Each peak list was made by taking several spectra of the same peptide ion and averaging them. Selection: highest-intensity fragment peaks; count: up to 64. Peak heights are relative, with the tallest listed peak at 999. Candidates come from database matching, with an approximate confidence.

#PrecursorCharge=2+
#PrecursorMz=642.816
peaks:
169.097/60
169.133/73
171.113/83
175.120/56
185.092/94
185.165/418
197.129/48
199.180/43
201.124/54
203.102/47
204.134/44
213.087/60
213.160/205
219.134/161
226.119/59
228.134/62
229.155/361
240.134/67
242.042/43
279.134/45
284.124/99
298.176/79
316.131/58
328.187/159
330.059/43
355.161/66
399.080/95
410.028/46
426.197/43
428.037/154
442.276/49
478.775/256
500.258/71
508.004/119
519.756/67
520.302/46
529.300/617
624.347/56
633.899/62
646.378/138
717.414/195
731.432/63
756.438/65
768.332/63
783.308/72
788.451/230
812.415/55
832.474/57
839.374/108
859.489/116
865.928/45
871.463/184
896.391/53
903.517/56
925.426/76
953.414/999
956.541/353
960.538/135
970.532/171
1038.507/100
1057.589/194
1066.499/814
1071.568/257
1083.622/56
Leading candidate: AVVMDHDANIIS
Conf.: very likely, 90%
Modifications: none | Chemical formula: C54H89N15O19S | Monoisotopic mass: 1283.6180 Da | Cleavages seen: 5 of 11 | Taxon: Escherichia coli | Order taken from the database: A1-V2, V3-D7, I11-S12
Fragment annotation: {"219.134": "y2", "171.113": "b2", "768.332": "b7", "839.374": "b8", "953.414": "b9", "1066.499": "b10", "201.124": "y2-H2O", "925.426": "a9", "1038.507": "a10"}

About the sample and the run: The specimen is from Escherichia coli. The method of fragmentation was HCD.